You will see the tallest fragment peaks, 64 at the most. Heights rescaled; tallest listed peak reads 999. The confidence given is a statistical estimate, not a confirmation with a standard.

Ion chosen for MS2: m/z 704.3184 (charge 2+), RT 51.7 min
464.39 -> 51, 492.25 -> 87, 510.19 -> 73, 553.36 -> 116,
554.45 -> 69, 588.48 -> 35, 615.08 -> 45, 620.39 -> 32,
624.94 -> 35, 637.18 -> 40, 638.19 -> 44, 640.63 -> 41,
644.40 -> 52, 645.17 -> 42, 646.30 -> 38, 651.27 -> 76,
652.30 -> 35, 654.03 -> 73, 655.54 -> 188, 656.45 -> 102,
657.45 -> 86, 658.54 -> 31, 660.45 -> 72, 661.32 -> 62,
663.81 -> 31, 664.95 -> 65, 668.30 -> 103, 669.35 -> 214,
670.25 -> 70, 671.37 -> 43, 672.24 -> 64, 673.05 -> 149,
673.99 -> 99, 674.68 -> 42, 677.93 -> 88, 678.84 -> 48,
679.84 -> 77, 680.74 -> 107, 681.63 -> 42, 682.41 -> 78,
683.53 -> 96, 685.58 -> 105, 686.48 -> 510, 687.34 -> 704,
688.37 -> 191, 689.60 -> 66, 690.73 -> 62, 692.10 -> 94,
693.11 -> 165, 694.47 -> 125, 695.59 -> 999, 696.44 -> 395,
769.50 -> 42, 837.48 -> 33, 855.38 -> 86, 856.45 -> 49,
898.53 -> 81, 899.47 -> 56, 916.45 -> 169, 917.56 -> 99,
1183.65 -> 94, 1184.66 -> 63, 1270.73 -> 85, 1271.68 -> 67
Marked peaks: 553.36 (y4), 668.30 (y5), 769.50 (y6), 916.45 (y7), 1183.65 (y10), 1270.73 (y11), 492.25 (b5), 855.38 (b8), 651.27 (y5-NH3), 898.53 (y7-H2O), 837.48 (b8-H2O), 695.59 (precursor-H2O(2+)), 652.30 (y5-NH3+i), 856.45 (b8+i), 917.56 (y7+i), 1184.66 (y10+i), 1271.68 (y11+i)
Proposed peptides:
#1 HSD[Dehydrated]AVFTDNYTR - more likely than not
#2 HS[Dehydrated]DAVFTDNYTR - less likely
#3 HSDAVFT[Dehydrated]DNYTR - less likely
Too few site-determining ions to place the modification firmly.
From protein: VIP peptides (VIP, P01282)
Residues: 125-136
Organism: Homo sapiens
Neutral mass: 1406.622 Da

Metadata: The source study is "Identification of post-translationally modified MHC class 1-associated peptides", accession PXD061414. The specimen is from Homo sapiens. The proteins were cleaved with trypsin. Instrument of acquisition: Orbitrap Fusion. Fragment m/z values are accurate only to about 0.5.